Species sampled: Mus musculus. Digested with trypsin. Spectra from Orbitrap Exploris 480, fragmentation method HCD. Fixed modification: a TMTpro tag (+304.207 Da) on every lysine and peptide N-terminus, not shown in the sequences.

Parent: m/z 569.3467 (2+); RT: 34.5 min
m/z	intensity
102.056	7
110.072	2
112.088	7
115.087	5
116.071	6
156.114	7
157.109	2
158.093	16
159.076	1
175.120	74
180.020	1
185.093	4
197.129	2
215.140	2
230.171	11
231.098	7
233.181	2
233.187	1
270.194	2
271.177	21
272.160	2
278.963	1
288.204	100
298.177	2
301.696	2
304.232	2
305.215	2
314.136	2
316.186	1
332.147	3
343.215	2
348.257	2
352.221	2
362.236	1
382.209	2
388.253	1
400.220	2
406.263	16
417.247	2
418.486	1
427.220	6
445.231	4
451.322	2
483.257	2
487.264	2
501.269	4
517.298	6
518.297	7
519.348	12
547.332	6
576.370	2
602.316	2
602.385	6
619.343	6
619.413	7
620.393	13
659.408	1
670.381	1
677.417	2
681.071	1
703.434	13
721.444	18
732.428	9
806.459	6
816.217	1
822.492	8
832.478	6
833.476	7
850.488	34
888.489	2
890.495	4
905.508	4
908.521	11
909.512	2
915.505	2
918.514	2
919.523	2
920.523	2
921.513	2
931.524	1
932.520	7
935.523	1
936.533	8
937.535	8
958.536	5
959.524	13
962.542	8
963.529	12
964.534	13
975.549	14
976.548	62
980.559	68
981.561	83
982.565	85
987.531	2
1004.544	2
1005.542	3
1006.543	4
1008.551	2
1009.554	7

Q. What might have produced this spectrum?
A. TLTTELR (near certain)

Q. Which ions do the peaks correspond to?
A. 102.06 [imm(E)], 112.09 [imm(R-NH3)], 157.11 [y1-H2O], 158.09 [y1-NH3], 175.12 [y1], 270.19 [y2-H2O], 271.18 [y2-NH3], 288.20 [y2], 298.18 [int(LTT-H2O)], 305.22 [tag ion], 314.14 [int(TTE-H2O)], 316.19 [int(LTT)], 332.15 [int(TTE)], 400.22 [y3-NH3], 406.26 [b1], 417.25 [y3], 445.23 [int(LTTE)], 501.27 [y4-NH3], 518.30 [y4], 519.35 [b2], 602.32 [y5-NH3], 602.39 [b3-H2O], 619.34 [y5], 620.39 [b3], 703.43 [b4-H2O], 721.44 [b4], 732.43 [y6], 822.49 [a5], 832.48 [b5-H2O], 850.49 [b5]

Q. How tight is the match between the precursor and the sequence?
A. The mass error is +5.5 ppm, as the calculated m/z is 569.3436.

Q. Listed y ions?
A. y1, y2, y3, y4, y5 and y6.

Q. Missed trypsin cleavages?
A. None.

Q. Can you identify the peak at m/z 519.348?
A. The peak at m/z 519.348 comes from b2, that is, the first 2 residues (TL), charge 1+.